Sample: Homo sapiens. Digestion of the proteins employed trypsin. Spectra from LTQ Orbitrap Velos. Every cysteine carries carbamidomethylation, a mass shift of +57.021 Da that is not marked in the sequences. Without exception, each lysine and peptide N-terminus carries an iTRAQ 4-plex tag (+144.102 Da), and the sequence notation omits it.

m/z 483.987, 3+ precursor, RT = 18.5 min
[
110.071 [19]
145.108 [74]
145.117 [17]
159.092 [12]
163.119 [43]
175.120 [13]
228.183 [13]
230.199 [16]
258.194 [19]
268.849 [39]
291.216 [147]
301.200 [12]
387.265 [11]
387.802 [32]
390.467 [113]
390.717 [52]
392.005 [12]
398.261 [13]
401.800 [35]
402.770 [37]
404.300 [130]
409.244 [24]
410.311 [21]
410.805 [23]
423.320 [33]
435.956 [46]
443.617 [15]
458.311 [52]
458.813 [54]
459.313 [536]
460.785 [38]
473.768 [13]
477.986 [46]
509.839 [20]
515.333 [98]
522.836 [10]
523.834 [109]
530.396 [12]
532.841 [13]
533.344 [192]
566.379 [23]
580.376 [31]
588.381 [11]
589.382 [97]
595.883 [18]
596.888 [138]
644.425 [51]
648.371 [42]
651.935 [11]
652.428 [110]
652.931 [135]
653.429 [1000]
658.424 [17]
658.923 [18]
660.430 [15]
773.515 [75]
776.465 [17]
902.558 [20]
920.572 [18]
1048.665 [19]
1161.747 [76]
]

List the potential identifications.
IKKDELK (confidence 0.99)

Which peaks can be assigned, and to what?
{"459.313": "b4(2+)", "533.344": "y3", "291.216": "y1", "596.888": "y6(2+)", "404.300": "y2", "523.834": "b5(2+)", "515.333": "y3-H2O", "145.108": "tag ion", "477.986": "prec-H2O(3+)", "648.371": "y4", "460.785": "y5(2+)", "401.800": "b3(2+)", "580.376": "b6(2+)", "902.558": "y5-H2O", "258.194": "b1", "920.572": "y5", "230.199": "a1", "660.430": "internal KKD", "398.261": "y6(3+)", "530.396": "b2"}